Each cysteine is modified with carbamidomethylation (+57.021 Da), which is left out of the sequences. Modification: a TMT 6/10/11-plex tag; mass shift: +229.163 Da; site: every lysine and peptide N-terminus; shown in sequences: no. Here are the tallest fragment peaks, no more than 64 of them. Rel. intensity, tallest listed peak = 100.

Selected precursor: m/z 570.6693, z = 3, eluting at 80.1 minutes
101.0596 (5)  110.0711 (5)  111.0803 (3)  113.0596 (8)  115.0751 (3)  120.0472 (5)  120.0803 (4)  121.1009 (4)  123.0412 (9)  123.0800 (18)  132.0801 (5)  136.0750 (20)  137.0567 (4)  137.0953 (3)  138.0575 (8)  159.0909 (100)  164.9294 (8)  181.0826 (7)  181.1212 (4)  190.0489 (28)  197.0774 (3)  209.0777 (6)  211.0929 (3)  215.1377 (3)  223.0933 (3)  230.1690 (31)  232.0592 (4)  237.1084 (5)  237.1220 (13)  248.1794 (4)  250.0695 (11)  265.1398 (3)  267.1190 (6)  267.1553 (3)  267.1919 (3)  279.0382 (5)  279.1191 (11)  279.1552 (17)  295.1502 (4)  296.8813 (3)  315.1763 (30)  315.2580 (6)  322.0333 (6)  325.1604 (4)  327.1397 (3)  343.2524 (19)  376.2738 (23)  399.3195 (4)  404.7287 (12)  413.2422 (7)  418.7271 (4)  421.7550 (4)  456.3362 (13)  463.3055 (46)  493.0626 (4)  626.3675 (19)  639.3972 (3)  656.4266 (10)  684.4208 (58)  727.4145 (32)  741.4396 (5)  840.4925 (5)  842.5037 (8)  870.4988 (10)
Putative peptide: LLNNWLTYSK
Chance of being right: 99%
Other possibilities: nothing close
PTMs: only the fixed ones; Elemental formula: C75[13C]8H130N16[15N]2O20; Monoisotopic mass: 1708.9918 Da; Error: -3.3 ppm; Share of listed intensity explained: 55%; Bond coverage: 8 of 9; Protein: Serine/threonine-protein phosphatase 1 regulatory subunit 10 (Ppp1r10, Q80W00); Observed mass: 1708.986 Da
Peak labels:
101.0596 (5)(n/a)  110.0711 (5)(n/a)  111.0803 (3)(n/a)  113.0596 (8)(n/a)  115.0751 (3)(n/a)  120.0472 (5)(n/a)  120.0803 (4)(n/a)  121.1009 (4)(n/a)  123.0412 (9)(n/a)  123.0800 (18)(n/a)  132.0801 (5)(n/a)  136.0750 (20)(immonium Y)  137.0567 (4)(n/a)  137.0953 (3)(n/a)  138.0575 (8)(n/a)  159.0909 (100)(immonium W)  164.9294 (8)(n/a)  181.0826 (7)(n/a)  181.1212 (4)(n/a)  190.0489 (28)(n/a)  197.0774 (3)(n/a)  209.0777 (6)(n/a)  211.0929 (3)(n/a)  215.1377 (3)(int(LT))  223.0933 (3)(n/a)  230.1690 (31)(intact tag)  232.0592 (4)(n/a)  237.1084 (5)(n/a)  237.1220 (13)(n/a)  248.1794 (4)(n/a)  250.0695 (11)(n/a)  265.1398 (3)(n/a)  267.1190 (6)(n/a)  267.1553 (3)(n/a)  267.1919 (3)(n/a)  279.0382 (5)(n/a)  279.1191 (11)(n/a)  279.1552 (17)(n/a)  295.1502 (4)(n/a)  296.8813 (3)(n/a)  315.1763 (30)(n/a)  315.2580 (6)(a1+)  322.0333 (6)(n/a)  325.1604 (4)(n/a)  327.1397 (3)(n/a)  343.2524 (19)(b1+)  376.2738 (23)(y1+)  399.3195 (4)(n/a)  404.7287 (12)(n/a)  413.2422 (7)(n/a)  418.7271 (4)(n/a)  421.7550 (4)(n/a)  456.3362 (13)(b2+)  463.3055 (46)(y2+)  493.0626 (4)(n/a)  626.3675 (19)(y3+)  639.3972 (3)(n/a)  656.4266 (10)(a4+)  684.4208 (58)(b4+)  727.4145 (32)(y4+)  741.4396 (5)(n/a)  840.4925 (5)(y5+)  842.5037 (8)(a5+)  870.4988 (10)(b5+)

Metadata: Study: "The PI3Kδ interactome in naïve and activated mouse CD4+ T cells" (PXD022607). Species of origin: Mus musculus. Conditions of this sample: material: CD4+ T cell blasts; extract: streptavidin affinity purification; mixed: p110δ-AviTag vs control pull-down, unstimulated vs TCR-stimulated. The proteins had been digested by trypsin. Note that the data were acquired on Q Exactive Plus with HCD fragmentation.